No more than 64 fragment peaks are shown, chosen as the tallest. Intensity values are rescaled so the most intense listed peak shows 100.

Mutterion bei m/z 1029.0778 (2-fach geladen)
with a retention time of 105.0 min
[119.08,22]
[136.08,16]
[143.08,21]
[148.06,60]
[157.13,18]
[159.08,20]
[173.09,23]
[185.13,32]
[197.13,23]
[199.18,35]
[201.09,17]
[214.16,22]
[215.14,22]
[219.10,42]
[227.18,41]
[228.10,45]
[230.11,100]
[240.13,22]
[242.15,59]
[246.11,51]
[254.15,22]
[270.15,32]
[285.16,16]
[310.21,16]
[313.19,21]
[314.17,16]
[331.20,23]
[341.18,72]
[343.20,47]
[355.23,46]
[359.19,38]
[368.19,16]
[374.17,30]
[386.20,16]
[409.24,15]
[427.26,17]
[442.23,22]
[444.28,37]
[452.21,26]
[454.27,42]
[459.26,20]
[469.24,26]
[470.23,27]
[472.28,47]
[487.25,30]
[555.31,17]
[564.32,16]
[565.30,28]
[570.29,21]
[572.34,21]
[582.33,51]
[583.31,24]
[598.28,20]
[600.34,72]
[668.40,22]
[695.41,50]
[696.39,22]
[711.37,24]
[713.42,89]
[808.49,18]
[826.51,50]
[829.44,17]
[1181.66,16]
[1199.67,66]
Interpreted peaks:
148.06 y1 +E
219.10 y2 +A
159.08 b2 +TG
246.11 b3 +S
359.19 b4 +L
472.28 b5 +L
600.34 b6 +Q
713.42 b7 +L
826.51 b8 +I
1199.67 b12
201.09 y2-18
228.10 b3-18
341.18 b4-18
454.27 b5-18
582.33 b6-18
583.31 b6-17
695.41 b7-18
696.39 b7-17
808.49 b8-18
1181.66 b12-18
331.20 a4
444.28 a5
572.34 a6
143.08 internal AA
157.13 internal IA-28
185.13 internal IA
197.13 internal IT-18
199.18 internal LL-28
214.16 internal LQ-28
215.14 internal IT
227.18 internal LL
230.11 internal TQ
242.15 internal LQ
285.16 internal NGI
343.20 internal ITQ
355.23 internal LLQ
374.17 internal TTNG
386.20 internal TNGI
Ranked matches:
* TGSLLQLITTNGITQLIAAE: 99%
Modified residues: none; Chemical formula: C90H157N23O31; Calculated mass: 2056.1416 Da; Bonds covered: 10 of 19; Source protein: Dihydropteridine reductase (Dhpr, Q9VSU6); Taxon: Drosophila melanogaster; Stretches of unproven order: T1-G2, T9-G12, I13-A18

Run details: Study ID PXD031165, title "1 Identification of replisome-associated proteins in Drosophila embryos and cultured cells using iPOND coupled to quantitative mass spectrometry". Organism(s): Drosophila melanogaster. Sample details: extract: iPOND streptavidin pull-down of EdU-labelled nascent chromatin; multiplexed conditions: EdU pulse and thymidine chase replicates. enzyme=trypsin. The spectra were recorded with HCD fragmentation.